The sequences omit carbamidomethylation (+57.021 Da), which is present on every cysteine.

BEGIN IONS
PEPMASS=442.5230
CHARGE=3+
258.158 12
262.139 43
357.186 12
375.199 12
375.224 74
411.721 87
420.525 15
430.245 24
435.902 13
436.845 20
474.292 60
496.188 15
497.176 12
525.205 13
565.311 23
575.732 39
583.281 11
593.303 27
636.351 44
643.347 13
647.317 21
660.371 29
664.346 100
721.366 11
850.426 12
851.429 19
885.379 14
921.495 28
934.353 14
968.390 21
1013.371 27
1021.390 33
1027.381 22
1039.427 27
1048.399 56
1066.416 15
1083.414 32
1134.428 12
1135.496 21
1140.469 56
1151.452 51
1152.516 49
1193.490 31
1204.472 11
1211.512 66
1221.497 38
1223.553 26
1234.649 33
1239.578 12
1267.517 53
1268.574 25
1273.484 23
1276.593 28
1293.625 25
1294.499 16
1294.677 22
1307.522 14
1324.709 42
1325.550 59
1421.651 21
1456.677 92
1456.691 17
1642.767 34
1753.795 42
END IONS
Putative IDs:
1. NALESYAFNMK with a calcium ion in place of two protons (+37.947 Da); the site is not settled | 0.25
2. something else | 0.75
Observed mass: 1324.547 Da
Fragment assignments: 436.845 [p-NH3^3]; 934.353 [b8]; 1027.381 [y8]; 1048.399 [b9]; 1140.469 [y9]; 1193.490 [y10-H2O]; 1211.512 [y10]; 1325.550 [p]

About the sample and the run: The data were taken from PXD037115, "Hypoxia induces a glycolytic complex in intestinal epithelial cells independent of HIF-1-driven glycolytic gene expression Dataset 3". The origin of the sample is Homo sapiens. Recorded for this sample: strain: Caco-2; material: cells. The proteins had been digested by trypsin. The data come from Q Exactive. Processing: isotope clusters collapsed and converted to charge 1; other peaks left as measured.